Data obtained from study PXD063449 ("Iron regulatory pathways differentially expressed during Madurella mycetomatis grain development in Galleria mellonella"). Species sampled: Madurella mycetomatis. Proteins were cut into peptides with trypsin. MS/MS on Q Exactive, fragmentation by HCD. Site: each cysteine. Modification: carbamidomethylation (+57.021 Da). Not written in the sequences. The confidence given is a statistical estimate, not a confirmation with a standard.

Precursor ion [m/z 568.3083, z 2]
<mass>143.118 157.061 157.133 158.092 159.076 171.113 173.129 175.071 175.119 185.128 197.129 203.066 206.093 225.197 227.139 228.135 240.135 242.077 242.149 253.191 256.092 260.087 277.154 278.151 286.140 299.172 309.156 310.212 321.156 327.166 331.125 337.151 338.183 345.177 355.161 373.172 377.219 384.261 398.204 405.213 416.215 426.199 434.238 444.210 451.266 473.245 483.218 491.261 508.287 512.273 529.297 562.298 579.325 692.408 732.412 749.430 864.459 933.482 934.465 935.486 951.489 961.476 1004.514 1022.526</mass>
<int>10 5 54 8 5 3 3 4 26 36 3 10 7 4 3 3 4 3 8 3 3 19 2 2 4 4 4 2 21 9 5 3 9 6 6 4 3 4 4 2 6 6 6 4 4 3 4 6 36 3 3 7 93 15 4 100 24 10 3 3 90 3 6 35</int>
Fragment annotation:
* 175.119 = y_1 +R
* 338.183 = y_2 +Y
* 451.266 = y_3 +L
* 508.287 = y_4 +G
* 579.325 = y_5 +A
* 692.408 = y_6 +I
* 749.430 = y_7 +G
* 864.459 = y_8 +D
* 951.489 = y_9 +S
* 1022.526 = y_10 +A
* 185.128 = b_2 +LA
* 444.210 = b_5 +SDG
* 158.092 = y_1-17
* 321.156 = y_2-17
* 434.238 = y_3-17
* 491.261 = y_4-17
* 562.298 = y_5-17
* 933.482 = y_9-18
* 934.465 = y_9-17
* 1004.514 = y_10-18
* 426.199 = b_5-18
* 157.133 = a_2
* 416.215 = a_5
* 143.118 = int(GI-28)
* 159.076 = int(AS)
* 171.113 = int(GI)
* 175.071 = int(SD-28)
* 203.066 = int(SD)
* 242.077 = int(SDG-18)
* 242.149 = int(GIA)
* 260.087 = int(SDG)
* 277.154 = int(LY)
* 286.140 = int(DGI)
* 299.172 = int(GIAG)
* 331.125 = int(ASDG)
* 373.172 = int(SDGI)
* 405.213 = int(AGLY)
Proposed peptides: {"LASDGIAGLYR": "99%"}
Modifications: none
Calculated monoisotopic mass: 1134.6033 Da
Mass error: -1.1 ppm
Bond coverage: 10 of 10
Organism: Madurella mycetomatis
Observed mass: 1134.602 Da
Order not shown by the fragments: none